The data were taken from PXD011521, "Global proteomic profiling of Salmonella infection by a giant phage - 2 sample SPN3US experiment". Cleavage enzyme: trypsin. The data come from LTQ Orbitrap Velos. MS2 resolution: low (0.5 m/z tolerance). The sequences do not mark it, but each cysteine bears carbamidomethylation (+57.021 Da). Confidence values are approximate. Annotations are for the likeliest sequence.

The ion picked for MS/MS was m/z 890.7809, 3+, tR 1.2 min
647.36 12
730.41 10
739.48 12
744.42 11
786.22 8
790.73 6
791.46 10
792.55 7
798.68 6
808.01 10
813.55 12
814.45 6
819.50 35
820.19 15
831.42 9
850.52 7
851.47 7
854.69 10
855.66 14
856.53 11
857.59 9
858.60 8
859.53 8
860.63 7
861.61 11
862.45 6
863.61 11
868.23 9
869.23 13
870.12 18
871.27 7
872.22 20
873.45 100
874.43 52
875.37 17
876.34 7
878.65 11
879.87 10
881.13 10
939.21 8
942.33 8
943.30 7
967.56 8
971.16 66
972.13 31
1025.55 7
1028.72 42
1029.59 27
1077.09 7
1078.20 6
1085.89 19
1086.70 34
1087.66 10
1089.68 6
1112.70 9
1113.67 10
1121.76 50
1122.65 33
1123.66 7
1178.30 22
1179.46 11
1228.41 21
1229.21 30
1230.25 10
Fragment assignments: {"y7": 739.48, "y9": 967.56, "y18++": 971.16, "y19++": 1028.72, "y20++": 1085.89, "y21++": 1121.76, "y22++": 1178.30, "y23+++": 819.50, "b7": 730.41, "y20-H2O++": 1077.09}
Assignment: TLTIADN(deam)GVGM(ox)NRDEVIDHLGTIAK - fairly confident, 85% / other - doubtful, 15%
PTMs: deamidation on N7 and oxidation on M11
Elemental formula: C112H188N32O41S
Monoisotopic mass: 2669.3330 Da
Precursor error: -4.6 ppm
Precursor neutral mass: 2669.321 Da